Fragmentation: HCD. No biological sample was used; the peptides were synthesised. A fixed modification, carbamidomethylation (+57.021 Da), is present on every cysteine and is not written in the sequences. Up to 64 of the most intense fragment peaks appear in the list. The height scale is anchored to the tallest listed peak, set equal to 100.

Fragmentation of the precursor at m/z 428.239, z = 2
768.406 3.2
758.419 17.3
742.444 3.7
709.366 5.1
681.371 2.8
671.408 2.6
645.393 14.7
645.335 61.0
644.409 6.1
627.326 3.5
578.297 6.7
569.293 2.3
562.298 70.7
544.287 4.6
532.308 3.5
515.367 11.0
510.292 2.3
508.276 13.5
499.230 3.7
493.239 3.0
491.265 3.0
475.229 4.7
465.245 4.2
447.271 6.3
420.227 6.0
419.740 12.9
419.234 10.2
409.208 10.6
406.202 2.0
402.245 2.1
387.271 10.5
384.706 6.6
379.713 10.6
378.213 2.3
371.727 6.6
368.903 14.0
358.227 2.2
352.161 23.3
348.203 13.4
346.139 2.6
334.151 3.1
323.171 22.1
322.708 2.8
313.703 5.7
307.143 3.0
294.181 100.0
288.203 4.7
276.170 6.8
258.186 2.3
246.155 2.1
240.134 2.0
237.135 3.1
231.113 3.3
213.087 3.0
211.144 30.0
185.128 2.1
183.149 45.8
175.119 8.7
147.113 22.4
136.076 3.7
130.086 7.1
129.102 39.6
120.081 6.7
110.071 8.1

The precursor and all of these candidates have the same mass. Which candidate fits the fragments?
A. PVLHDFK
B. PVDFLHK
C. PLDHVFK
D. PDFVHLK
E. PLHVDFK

The answer is E. For the b and y ions, the match counts are 8 for A, 4 for B, 9 for C, 5 for D and 13 for E.

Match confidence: firm, 99%
Fragment annotation: 294.181 -> y2+; 562.298 -> b5+; 645.335 -> y5+; 183.149 -> a2+; 129.102 -> y1-H2O+; 211.144 -> b2+; 352.161 -> internal HVD; 147.113 -> y1+; 323.171 -> y5++; 758.419 -> y6+; 508.276 -> y4+; 348.203 -> b3+; 379.713 -> y6++; 409.208 -> y3+; 419.234 -> precursor-H2O++; 110.071 -> imm(H); 130.086 -> y1-NH3+; 276.170 -> y2-H2O+; 120.081 -> imm(F); 447.271 -> b4+; 709.366 -> b6+; 544.287 -> b5-H2O+; 465.245 -> internal LHVD; 499.230 -> internal HVDF; 627.326 -> y5-H2O+; 237.135 -> internal HV; 681.371 -> a6+